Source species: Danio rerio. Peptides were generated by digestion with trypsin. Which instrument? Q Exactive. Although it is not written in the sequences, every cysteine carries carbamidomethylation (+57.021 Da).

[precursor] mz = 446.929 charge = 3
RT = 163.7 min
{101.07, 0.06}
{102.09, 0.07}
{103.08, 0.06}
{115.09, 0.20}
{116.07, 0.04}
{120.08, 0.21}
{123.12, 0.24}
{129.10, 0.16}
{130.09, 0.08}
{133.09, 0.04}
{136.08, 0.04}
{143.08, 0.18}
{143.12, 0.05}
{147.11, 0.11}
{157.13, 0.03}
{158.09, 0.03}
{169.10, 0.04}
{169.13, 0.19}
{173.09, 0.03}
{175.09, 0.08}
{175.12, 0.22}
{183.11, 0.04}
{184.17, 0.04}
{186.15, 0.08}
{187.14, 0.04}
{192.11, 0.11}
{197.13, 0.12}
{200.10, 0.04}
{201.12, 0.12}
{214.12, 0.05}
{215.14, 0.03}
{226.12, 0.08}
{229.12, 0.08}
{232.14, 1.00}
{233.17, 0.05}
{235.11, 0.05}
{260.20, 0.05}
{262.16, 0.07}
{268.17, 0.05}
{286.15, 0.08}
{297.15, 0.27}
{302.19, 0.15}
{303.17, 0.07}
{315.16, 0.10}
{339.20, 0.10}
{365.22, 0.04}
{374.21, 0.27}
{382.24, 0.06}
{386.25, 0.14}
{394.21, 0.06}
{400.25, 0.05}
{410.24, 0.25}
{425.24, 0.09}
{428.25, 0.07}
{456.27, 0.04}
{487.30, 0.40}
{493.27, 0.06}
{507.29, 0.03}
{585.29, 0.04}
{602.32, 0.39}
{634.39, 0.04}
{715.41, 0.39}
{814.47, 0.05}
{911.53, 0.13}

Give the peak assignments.
imm(Q) = 101.07, a2+ = 115.09, b2+ = 143.08, y1-NH3+ = 158.09, internal PV-CO = 169.13, internal AT = 173.09, y1+ = 175.12, internal TI-CO = 187.14, internal PV = 197.13, internal AQ = 200.10, internal LD-CO = 201.12, b3+ = 214.12, internal TI = 215.14, internal LD = 229.12, y2-NH3+ = 286.15, b4-H2O+ = 297.15, y2+ = 303.17, b4+ = 315.16, y3+ = 374.21, a5+ = 400.25, b5-H2O+ = 410.24, internal PVLD = 425.24, b5+ = 428.25, y8++ = 456.27, y4+ = 487.30, b6-H2O+ = 507.29, y5-NH3+ = 585.29, y5+ = 602.32, y6+ = 715.41, y7+ = 814.47, y8+ = 911.53

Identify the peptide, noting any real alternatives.
AAATIPVLDLAQR
Posterior probability: 99%
Next best: none found